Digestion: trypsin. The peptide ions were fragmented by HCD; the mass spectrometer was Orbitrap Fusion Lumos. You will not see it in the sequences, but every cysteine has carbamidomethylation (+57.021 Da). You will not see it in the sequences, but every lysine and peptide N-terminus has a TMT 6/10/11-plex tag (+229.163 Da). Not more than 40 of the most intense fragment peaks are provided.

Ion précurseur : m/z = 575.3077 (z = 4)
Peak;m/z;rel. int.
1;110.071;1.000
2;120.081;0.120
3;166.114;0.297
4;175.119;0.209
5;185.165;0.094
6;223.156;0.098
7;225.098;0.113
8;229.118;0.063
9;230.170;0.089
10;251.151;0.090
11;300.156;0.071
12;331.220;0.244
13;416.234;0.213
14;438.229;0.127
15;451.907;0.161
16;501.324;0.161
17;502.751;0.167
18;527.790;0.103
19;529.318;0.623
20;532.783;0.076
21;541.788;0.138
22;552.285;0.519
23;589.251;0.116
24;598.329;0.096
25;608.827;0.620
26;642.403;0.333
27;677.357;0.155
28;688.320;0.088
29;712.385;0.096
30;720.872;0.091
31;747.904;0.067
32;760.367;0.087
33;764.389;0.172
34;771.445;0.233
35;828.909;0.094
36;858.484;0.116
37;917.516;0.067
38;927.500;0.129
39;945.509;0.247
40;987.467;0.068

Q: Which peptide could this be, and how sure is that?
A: EGILESSHLVEAVVCDRR (prob. 0.99)

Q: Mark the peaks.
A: 110.071: H immonium; 166.114: y2²⁺; 175.119: y1; 223.156: internal HL-CO; 225.098: internal SH; 229.118: internal VE; 230.170: cleaved tag; 251.151: internal HL; 300.156: internal VEA; 331.220: y2; 416.234: b2; 438.229: y7²⁺; 451.907: y11³⁺; 501.324: a3; 502.751: y8²⁺; 529.318: b3; 532.783: b8-H2O²⁺; 541.788: b8²⁺; 552.285: y9²⁺; 589.251: y4-NH3; 598.329: b9²⁺; 608.827: y10²⁺; 642.403: b4; 677.357: y11²⁺; 688.320: y5-NH3; 712.385: b11²⁺; 720.872: y12²⁺; 747.904: b12²⁺; 764.389: y13²⁺; 771.445: b5; 828.909: y14²⁺; 858.484: b6; 917.516: a7; 927.500: b7-H2O; 945.509: b7; 987.467: y8-NH3

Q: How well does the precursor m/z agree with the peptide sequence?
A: That is an error of +0.7 ppm, since the calculated m/z is 575.3073.

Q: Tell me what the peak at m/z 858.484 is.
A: m/z 858.484 represents b6, namely the first 6 residues (EGILES), charge 1+.